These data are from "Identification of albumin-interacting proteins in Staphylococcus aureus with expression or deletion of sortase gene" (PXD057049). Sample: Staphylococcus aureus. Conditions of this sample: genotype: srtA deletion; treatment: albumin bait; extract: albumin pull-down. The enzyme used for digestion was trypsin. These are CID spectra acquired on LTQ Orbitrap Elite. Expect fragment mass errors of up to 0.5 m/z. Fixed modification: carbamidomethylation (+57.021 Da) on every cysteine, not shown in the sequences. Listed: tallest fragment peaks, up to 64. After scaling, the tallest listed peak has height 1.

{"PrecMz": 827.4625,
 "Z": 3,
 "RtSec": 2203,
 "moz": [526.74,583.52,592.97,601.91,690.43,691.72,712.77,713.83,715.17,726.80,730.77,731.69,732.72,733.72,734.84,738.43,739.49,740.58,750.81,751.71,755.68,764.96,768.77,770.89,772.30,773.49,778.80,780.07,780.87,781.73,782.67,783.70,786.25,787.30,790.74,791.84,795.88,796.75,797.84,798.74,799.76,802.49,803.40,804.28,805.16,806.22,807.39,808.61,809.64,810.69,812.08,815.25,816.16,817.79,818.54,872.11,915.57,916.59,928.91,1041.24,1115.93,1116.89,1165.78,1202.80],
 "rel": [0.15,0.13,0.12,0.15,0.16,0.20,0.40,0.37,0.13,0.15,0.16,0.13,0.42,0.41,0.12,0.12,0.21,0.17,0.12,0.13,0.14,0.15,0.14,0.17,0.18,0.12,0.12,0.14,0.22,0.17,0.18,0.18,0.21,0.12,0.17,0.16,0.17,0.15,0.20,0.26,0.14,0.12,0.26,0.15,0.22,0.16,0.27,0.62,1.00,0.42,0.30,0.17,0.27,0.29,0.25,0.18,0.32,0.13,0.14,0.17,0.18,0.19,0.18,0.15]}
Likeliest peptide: GIDNPKISLLNIGTEPAKGNSLTK (very likely, 90%)
PTMs: none
Theoretical neutral mass: 2479.3646 Da
Intensity explained: 20%
Bond coverage: 7 of 23
Protein: Phosphate acyltransferase (plsX, P65738)
Protein positions: 164-187
Species: Staphylococcus aureus
Residues the ladder does not order: I2-D3, P5-I7, S8-N11, G13-E15, P16-K24
Fragment assignments: b11²⁺ at 583.52, y12²⁺ at 601.91, y21³⁺ at 732.72, b7 at 738.43, b8-H2O at 807.39, y23³⁺ at 808.61, y17²⁺ at 872.11, y9 at 915.57, y9+i at 916.59, y20²⁺ at 1041.24, b11 at 1165.78